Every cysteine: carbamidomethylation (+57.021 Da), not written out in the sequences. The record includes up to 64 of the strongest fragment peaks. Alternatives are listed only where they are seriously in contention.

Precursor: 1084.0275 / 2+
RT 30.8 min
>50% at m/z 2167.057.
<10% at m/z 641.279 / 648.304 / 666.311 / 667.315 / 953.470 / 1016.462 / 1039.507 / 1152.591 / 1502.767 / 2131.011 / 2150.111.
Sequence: VYGSGTTPLYLSSTVN(deam)YDTK, probability 55%
Precursor neutral mass: 2166.040 Da
Labelled peaks: 641.28 is y(5) | 648.30 is b(7)-18 | 666.31 is b(7) | 1039.51 is b(10) | 1152.59 is b(11) | 2167.06 is precursor

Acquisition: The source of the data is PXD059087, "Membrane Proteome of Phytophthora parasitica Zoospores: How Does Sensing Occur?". The analysed material came from Phytophthora nicotianae. The study asks which membrane proteins of Phytophthora parasitica zoospores could mediate environmental sensing, and whether they are polarized between flagella and cell body. Flagella and cell bodies were separated by vortexing, enriched for membrane proteins, gel-fractionated into bands and analysed by label-free LC-MS/MS in four biological replicates per fraction. Sample conditions: material: zoospore cell body membrane fraction; time: zoospore stage; medium: V8 liquid medium, then 2% water agar for 7 days, zoospores released in water; extract: membrane-enriched (Mem-PER), SDS-PAGE gel band in-gel tryptic digest. Digested with trypsin. Recorded on timsTOF Pro.